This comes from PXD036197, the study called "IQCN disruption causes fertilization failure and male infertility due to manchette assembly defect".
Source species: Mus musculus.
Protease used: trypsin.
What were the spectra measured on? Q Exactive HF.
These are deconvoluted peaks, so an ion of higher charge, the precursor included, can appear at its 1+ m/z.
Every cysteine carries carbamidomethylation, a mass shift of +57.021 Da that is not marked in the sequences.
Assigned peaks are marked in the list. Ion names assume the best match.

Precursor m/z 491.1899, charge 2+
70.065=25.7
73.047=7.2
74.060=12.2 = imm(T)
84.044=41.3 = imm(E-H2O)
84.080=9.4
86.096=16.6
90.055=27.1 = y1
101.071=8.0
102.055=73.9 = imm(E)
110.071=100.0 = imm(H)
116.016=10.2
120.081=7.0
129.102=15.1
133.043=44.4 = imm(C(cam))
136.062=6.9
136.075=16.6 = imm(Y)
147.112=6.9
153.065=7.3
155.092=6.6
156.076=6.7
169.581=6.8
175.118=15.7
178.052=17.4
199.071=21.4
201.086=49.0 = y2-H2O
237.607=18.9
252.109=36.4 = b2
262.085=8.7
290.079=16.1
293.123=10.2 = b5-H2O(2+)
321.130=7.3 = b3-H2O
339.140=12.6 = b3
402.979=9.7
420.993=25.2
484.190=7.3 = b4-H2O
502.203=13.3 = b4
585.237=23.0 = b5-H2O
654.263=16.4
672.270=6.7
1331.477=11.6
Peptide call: HNSYTCEA (0.95)
Elemental formula: C39H56N12O16S
Matched intensity: 61%
Order not shown by the fragments: H1-N2, T5-E7